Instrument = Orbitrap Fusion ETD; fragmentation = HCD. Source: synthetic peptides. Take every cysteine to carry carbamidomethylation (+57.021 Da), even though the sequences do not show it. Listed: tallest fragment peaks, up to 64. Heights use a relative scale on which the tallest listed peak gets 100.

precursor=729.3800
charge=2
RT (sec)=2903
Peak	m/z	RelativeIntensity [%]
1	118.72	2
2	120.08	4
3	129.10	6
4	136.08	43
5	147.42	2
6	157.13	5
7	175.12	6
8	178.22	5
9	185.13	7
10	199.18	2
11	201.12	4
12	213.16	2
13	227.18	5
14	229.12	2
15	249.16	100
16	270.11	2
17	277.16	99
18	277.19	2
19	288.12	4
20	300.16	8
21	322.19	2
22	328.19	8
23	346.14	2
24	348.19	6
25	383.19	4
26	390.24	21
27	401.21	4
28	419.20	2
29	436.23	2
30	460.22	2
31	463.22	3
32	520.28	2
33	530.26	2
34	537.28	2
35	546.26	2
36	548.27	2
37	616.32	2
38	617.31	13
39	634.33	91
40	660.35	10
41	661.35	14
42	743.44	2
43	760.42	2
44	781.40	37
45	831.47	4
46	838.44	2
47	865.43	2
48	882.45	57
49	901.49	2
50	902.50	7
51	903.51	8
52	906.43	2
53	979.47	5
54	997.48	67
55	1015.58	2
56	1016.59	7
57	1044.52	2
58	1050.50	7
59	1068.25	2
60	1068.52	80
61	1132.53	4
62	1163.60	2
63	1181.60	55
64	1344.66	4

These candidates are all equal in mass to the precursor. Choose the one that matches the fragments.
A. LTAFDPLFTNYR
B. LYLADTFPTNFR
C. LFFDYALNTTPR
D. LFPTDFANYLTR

Choose B, LYLADTFPTNFR. b and y ions with a match: 3 for A, 13 for B, 3 for C and 3 for D.

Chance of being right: 99%
Assignments: Imm-F (120.08), Imm-Y (136.08), int(LA-28) (157.13), y1 (175.12), int(LA) (185.13), a2 (249.16), int(ADT-18) (270.11), b2 (277.16), int(ADT) (288.12), int(LAD) (300.16), y2 (322.19), int(YLA) (348.19), b3 (390.24), int(LADT) (401.21), y3-17 (419.20), y3 (436.23), int(FPTN) (460.22), int(YLAD) (463.22), y4 (537.28), y5-18 (616.32), y5-17 (617.31), y5 (634.33), y6 (781.40), y7-17 (865.43), y7 (882.45), y8-18 (979.47), y8 (997.48), y9-18 (1050.50), y9 (1068.52), y10-18 (1163.60), y10 (1181.60), y11 (1344.66)